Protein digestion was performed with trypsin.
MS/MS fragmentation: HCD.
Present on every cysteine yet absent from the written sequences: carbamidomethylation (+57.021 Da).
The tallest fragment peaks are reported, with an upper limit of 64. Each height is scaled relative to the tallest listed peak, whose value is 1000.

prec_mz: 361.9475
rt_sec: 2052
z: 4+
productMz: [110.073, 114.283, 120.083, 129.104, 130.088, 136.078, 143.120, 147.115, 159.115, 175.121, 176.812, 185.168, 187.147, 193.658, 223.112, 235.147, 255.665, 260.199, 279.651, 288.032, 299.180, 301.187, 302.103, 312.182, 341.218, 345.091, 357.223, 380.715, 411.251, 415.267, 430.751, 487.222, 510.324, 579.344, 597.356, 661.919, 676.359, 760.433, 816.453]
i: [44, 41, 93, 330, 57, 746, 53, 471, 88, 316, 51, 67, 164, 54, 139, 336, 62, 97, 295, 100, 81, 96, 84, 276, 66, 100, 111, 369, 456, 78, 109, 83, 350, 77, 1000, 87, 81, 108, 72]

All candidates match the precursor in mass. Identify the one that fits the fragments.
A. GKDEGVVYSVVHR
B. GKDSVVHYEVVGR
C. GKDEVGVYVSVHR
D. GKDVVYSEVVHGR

A (GKDEGVVYSVVHR). Series b and y, matched ions: 9 for A, 1 for B, 6 for C and 1 for D.

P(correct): 0.99
Ion assignments: 110.073 -> imm H, 136.078 -> imm Y, 175.121 -> y1, 255.665 -> y4^2, 299.180 -> y5^2, 302.103 -> internal-DEG, 312.182 -> y2, 380.715 -> y6^2, 411.251 -> y3, 487.222 -> b5, 510.324 -> y4, 579.344 -> y5-H2O, 597.356 -> y5